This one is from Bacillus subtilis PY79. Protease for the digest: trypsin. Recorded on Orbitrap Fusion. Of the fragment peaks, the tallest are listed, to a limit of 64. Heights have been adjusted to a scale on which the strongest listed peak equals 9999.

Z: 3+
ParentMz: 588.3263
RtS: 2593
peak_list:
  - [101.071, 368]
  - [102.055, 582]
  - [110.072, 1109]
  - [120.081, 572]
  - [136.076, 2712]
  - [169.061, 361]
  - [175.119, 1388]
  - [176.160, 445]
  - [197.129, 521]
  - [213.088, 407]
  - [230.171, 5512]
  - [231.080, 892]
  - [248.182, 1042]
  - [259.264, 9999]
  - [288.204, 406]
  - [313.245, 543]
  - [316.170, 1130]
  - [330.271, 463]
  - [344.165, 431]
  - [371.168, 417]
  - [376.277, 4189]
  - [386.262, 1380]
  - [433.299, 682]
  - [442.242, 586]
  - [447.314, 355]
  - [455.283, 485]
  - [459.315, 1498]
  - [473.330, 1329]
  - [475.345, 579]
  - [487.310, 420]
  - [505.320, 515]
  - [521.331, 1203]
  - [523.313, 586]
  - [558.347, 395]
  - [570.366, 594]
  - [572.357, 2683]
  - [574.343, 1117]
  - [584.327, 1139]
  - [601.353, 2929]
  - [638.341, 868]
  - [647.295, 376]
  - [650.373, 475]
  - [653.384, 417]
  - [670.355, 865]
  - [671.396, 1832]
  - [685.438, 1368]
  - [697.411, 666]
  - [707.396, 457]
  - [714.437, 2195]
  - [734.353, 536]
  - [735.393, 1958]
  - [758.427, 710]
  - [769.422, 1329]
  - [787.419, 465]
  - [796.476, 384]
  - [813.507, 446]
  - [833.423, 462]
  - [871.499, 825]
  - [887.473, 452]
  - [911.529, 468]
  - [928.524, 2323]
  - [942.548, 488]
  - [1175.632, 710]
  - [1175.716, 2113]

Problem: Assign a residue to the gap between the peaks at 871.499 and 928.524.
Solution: gap=57.025; residue=glycine (G); residue mass=57.021

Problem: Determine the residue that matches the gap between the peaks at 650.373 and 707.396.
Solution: Peak-to-peak difference 57.023; matches glycine (G), residue mass 57.021.

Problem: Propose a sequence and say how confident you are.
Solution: YK(+229.16)EGQGGELGINIR [99%]

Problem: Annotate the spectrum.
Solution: immonium Q at 101.071, immonium E at 102.055, immonium Y at 136.076, y1 at 175.119, whole tag at 230.171, y2 at 288.204, b2 at 521.331, y5 at 572.357, b3 at 650.373, y6 at 685.438, b4 at 707.396, y7-H2O at 796.476, y8 at 871.499, y9 at 928.524

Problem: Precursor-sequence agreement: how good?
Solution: Expected m/z 588.3265; deviation -0.3 ppm.

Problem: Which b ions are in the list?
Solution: b2, b3 and b4.

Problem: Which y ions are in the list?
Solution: y1, y2, y5, y6, y8 and y9.

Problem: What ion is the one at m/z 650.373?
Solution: The peak at m/z 650.373 belongs to b3, i.e. the first 3 residues (YKE), charge 1+.